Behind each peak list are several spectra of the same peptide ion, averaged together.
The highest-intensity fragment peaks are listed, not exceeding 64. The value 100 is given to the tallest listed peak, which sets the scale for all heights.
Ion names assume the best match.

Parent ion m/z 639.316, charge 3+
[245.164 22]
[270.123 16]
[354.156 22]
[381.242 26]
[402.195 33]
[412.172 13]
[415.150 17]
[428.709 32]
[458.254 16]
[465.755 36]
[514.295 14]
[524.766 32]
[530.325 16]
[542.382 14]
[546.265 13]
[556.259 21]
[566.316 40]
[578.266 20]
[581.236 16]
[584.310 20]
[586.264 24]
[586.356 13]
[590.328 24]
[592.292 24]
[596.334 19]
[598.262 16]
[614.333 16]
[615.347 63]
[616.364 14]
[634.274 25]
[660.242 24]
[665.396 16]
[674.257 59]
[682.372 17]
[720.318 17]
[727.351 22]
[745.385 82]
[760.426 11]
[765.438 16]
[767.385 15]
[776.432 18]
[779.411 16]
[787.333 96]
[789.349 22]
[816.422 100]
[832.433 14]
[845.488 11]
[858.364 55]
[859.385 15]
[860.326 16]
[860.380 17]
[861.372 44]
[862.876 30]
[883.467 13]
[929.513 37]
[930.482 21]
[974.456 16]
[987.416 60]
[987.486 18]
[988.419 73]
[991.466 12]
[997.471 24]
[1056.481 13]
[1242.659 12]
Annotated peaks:
- 614.333: y6
- 745.385: y7
- 816.422: y8
- 929.513: y9
- 1242.659: y12
- 412.172: b5
- 674.257: b7
- 787.333: b8
- 858.364: b9
- 987.416: b10
- 596.334: y6-H2O
- 727.351: y7-H2O
- 779.411: y15-H2O++
- 988.419: b10 isotope
First choice: DPGAAMMLAELAMEAGLPK
Conf.: probable
Could also be: nothing close
Theoretical neutral mass: 1914.9253 Da
Intensity explained: 39%
Bonds covered: 8 of 18
Residues whose order the peaks leave open: D1-A5, E14-K19

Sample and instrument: Sample organism: Zea mays. Fragmentation technique: CID.